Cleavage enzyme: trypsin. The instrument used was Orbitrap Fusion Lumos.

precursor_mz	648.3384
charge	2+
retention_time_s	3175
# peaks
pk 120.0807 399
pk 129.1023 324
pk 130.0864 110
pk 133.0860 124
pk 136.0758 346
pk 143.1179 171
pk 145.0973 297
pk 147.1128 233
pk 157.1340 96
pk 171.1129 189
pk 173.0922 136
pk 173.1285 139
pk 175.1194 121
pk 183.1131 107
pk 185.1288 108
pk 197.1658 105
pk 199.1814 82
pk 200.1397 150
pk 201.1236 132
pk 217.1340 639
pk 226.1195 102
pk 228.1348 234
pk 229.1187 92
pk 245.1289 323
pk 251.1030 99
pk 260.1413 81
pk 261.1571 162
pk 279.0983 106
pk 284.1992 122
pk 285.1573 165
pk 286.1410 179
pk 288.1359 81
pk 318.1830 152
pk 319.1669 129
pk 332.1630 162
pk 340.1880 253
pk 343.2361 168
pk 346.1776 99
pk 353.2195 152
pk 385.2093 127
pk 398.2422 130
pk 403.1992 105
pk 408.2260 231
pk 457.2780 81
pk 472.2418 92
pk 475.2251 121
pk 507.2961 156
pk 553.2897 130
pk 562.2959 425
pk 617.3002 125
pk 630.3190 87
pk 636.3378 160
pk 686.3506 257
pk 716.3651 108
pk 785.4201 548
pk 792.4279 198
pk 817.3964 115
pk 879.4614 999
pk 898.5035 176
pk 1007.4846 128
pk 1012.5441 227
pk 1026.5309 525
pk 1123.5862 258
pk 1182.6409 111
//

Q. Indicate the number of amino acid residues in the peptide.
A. It has 12 residues.

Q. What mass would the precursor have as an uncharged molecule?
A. It is 1294.662 Da, since (m/z − 1.00728) × 2 gives that value.

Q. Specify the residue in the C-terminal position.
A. Lysine, i.e. K.

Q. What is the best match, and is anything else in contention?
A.
1) TAPFSGVEVFNK [secure]

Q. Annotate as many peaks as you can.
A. 120.0807 is immonium F | 129.1023 is y1-H2O | 130.0864 is y1-NH3 | 145.0973 is a2 | 147.1128 is y1 | 173.0922 is b2 | 261.1571 is y2 | 286.1410 is int. GVE | 332.1630 is int. PFS | 385.2093 is int. GVEV | 403.1992 is int. APFS | 408.2260 is y3 | 507.2961 is y4 | 553.2897 is y10-H2O++ | 562.2959 is y10++ | 617.3002 is int. PFSGVE | 636.3378 is y5 | 792.4279 is y7 | 879.4614 is y8 | 1026.5309 is y9 | 1123.5862 is y10

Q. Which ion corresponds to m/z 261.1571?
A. The annotation at m/z 261.1571 is y2, which stands for the last 2 residues (NK), charge 1+.